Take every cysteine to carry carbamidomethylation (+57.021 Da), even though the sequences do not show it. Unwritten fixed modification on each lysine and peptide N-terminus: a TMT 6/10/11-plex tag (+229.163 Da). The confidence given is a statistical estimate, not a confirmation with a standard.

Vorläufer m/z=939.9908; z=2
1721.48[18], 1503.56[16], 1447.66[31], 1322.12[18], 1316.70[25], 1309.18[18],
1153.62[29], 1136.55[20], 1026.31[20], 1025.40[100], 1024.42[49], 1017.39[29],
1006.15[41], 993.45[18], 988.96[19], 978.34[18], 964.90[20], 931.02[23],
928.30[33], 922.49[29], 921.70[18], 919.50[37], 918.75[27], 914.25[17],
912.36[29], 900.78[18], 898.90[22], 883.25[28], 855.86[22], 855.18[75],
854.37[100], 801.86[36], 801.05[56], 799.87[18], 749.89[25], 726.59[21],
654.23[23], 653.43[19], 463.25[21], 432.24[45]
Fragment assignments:
| m/z | ion |
|---|---|
| 463.25 | y2 +SK |
| 854.37 | y5 +PFF |
| 1024.42 | y7 +GL |
| 1153.62 | y8 +E |
| 1316.70 | y9 +Y |
| 1447.66 | y10 +M |
| 432.24 | b2 +SD |
| 912.36 | b6 |
| 1025.40 | b7 +L |
| 1503.56 | b11 |
| 1136.55 | y8-NH3 |
| 931.02 | p-H2O^2 |
| 1026.31 | b7 isotope |
Call: SDMYEGLPFFSK, confident
Modifications: only the fixed ones
Calculated mass: 1877.9639 Da
Error: +1.7 ppm
Explained intensity: 41%
Bonds covered: 8 of 11
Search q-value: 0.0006
Source protein: Calcium-independent phospholipase A2-gamma (Pnpla8, Q8K1N1)
Position in protein: 764-775
Precursor neutral mass: 1877.967 Da

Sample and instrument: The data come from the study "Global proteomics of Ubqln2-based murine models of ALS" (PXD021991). Species in the dataset: Homo sapiens and Mus musculus. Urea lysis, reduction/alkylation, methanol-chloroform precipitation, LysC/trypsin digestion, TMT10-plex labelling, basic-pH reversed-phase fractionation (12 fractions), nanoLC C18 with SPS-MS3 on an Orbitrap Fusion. Sample conditions: material: hippocampus; tmt channels: Ubqln2 knockout and wild type littermates mixed; method: TMT10-plex SPS-MS3, Orbitrap Fusion; fraction: 2. Enzyme used for proteolysis: trypsin. Fragmented by CID. Fragment masses are of low resolution, good to about 0.5 m/z.